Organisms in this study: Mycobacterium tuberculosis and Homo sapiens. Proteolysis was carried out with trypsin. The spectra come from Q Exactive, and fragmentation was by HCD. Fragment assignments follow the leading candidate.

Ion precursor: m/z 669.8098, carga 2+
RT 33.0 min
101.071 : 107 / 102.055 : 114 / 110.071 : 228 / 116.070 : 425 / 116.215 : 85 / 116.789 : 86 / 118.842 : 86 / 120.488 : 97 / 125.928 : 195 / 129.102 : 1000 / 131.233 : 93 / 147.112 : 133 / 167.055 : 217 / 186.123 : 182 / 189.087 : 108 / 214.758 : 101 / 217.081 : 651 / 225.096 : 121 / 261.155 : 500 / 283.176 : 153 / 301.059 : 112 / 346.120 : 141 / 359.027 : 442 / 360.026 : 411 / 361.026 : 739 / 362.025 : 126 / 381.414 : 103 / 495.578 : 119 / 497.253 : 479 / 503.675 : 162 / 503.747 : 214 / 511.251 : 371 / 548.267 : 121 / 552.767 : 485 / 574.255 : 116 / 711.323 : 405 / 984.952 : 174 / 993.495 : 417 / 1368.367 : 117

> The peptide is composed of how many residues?
13 residues.

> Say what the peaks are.
147.112 -> y1 +K, 261.155 -> y3 +GG, 548.267 -> y6 +TAD, 711.323 -> y7 +Y, 993.495 -> y10 +PGK, 497.253 -> y10²⁺, 217.081 -> b2 +TD, 346.120 -> b3 +E, 129.102 -> y1-H2O, 186.123 -> y2-H2O, 552.767 -> y11-H2O²⁺, 189.087 -> a2, 283.176 -> int. PGK, 102.055 -> imm E

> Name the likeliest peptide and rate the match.
TDEPGKYTADGGK [99%]